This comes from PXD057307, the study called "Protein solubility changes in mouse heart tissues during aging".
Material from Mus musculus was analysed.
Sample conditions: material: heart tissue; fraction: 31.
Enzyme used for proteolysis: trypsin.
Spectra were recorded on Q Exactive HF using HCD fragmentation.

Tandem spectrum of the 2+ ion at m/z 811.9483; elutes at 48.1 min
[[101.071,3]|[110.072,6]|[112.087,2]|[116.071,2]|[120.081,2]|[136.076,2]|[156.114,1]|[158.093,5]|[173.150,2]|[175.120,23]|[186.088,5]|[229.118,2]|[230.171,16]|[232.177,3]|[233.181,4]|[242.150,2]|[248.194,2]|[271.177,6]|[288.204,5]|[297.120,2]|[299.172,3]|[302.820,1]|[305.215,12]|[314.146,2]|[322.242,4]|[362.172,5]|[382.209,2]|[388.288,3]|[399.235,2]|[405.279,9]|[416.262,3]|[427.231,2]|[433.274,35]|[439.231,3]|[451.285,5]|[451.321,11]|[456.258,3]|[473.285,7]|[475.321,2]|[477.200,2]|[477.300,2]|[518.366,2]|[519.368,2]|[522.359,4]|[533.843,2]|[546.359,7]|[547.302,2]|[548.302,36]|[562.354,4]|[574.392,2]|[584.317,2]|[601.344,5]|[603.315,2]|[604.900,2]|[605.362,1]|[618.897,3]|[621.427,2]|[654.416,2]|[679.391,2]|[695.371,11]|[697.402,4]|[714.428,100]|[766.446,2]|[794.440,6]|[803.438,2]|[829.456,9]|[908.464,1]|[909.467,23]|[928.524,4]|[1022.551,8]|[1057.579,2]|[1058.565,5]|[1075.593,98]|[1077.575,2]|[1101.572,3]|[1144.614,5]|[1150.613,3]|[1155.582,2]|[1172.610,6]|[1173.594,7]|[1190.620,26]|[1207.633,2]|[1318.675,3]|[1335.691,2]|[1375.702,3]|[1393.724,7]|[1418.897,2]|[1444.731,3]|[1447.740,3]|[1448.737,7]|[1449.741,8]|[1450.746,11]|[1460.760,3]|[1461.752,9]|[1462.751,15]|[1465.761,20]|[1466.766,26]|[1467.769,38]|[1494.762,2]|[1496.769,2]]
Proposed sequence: (tmtpro)-QDFVDLQGQLR (near certain, 99%)
Mods: a TMTpro tag on the N-terminus
Mass error: +4.4 ppm
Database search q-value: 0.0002
Taxon: Mus musculus
Order not shown by the fragments: none
Assigned peaks: 714.428 y6, 1075.593 y9, 548.302 b2, 433.274 b1, 1190.620 y10, 175.120 y1, 909.467 b5, 305.215 cleaved tag, 695.371 b3, 405.279 a1, 829.456 y7, 1022.551 b6, 473.285 y4, 1173.594 y10-NH3, 271.177 y2-NH3, 1172.610 y10-H2O, 794.440 b4, 362.172 internal DFV, 601.344 y5, 186.088 internal QG, 1058.565 y9-NH3, 288.204 y2, 158.093 y1-NH3, 928.524 y8, 697.402 y6-NH3, 1318.675 b9-NH3, 456.258 y4-NH3, 416.262 y3, 1150.613 b7, 101.071 imm(Q), 299.172 internal LQG, 399.235 y3-NH3, 229.118 internal DL, 1057.579 y9-H2O, 242.150 internal LQ, 112.087 imm(R-NH3), 766.446 a4, 803.438 p-NH3 2+, 120.081 imm(F), 427.231 internal LQGQ, 1207.633 b8, 314.146 internal QGQ, 1335.691 b9, 584.317 y5-NH3, 477.200 internal DFVD